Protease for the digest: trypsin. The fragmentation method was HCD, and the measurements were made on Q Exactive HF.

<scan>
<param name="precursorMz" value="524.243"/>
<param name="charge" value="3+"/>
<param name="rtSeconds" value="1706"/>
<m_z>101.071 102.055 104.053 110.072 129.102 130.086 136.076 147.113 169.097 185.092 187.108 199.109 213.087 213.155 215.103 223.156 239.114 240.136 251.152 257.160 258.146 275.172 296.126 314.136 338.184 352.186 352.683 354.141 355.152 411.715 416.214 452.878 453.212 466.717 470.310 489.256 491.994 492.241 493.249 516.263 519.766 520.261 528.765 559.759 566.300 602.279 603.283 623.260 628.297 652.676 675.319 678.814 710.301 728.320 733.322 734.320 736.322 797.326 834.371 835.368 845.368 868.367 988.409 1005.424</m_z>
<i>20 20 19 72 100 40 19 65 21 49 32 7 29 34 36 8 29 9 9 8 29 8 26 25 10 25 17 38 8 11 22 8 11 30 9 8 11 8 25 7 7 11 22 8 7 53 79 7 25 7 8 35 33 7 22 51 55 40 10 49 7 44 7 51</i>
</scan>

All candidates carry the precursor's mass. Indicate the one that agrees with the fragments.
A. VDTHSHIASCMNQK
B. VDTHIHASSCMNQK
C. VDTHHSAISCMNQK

Choice B (VDTHIHASSCMNQK). Matched b and y ions by option: 11 for A, 16 for B and 11 for C.

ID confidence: 99%
Peak identities: {"imm Q": 101.071, "imm M": 104.053, "imm H": 110.072, "y1-H2O": 129.102, "y1-NH3": 130.086, "y1": 147.113, "a2": 187.108, "b2": 215.103, "int HI-CO": 223.156, "int TH": 239.114, "int HI": 251.152, "y2-H2O": 257.160, "y2-NH3": 258.146, "y2": 275.172, "b6^2": 352.186, "int DTH": 354.141, "y12^3": 452.878, "b4": 453.212, "int THIH": 489.256, "y4": 520.261, "y10^2": 559.759, "b5": 566.300, "y5": 623.260, "y11^2": 628.297, "y12^2": 678.814, "y6": 710.301, "y13^2": 736.322, "y7": 797.326, "y8": 868.367, "y9-NH3": 988.409, "y9": 1005.424}